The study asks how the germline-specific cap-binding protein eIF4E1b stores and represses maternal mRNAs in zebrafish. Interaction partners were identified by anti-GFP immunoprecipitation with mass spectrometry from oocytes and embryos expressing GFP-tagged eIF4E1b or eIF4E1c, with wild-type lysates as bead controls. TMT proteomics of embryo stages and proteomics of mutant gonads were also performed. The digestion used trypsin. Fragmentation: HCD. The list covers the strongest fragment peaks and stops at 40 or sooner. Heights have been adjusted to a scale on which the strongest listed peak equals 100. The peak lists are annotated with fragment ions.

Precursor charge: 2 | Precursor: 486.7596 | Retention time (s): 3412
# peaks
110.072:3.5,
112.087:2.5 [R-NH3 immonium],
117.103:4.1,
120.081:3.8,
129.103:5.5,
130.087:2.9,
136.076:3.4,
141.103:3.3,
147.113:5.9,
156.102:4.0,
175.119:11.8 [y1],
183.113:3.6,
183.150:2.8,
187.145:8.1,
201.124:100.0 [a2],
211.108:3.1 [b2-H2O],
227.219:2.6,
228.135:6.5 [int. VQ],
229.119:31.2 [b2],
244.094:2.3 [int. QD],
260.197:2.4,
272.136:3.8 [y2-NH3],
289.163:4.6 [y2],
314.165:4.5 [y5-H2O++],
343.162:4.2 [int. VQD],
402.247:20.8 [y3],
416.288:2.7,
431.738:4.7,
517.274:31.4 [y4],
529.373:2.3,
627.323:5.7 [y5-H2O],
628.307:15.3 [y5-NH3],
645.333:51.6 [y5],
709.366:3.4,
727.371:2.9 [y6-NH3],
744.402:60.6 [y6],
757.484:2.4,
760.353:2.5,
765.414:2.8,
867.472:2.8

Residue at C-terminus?
Arginine, i.e. R.

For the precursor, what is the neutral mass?
971.505 Da, found by subtracting 1.00728 from the m/z and multiplying the difference by 2.

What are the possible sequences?
DIVQDLNR
Confidence in the match: high, 99%

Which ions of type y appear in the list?
y1, y2, y3, y4, y5 and y6.

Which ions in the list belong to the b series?
b2.